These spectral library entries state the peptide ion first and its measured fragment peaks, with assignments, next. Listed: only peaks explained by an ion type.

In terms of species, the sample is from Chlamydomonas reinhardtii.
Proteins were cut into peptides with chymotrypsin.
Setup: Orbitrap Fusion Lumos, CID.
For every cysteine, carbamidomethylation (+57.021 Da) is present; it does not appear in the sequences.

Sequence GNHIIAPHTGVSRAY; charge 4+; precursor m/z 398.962
ion 248.629: 29 y4^2+
ion 259.640: 21 b5-NH3^2+
ion 268.153: 353 b5^2+
ion 295.158: 63 b6-NH3^2+
ion 303.671: 254 b6^2+
ion 329.838: 34 y9^3+
ion 353.517: 60 y10^3+
ion 377.196: 34 y7^2+
ion 420.727: 20 b8^2+
ion 422.214: 126 b4
ion 436.722: 31 y8-H2O^2+
ion 445.728: 69 y8^2+
ion 474.593: 40 y13^3+
ion 485.248: 162 y9-H2O^2+
ion 494.254: 936 y9^2+
ion 496.251: 116 y4
ion 499.762: 63 b10^2+
ion 512.608: 34 y14^3+
ion 520.767: 137 y10-H2O^2+
ion 529.772: 999 y10^2+
ion 535.298: 40 b5
ion 549.295: 40 b11^2+
ion 586.315: 108 y11^2+
ID confidence: 0.99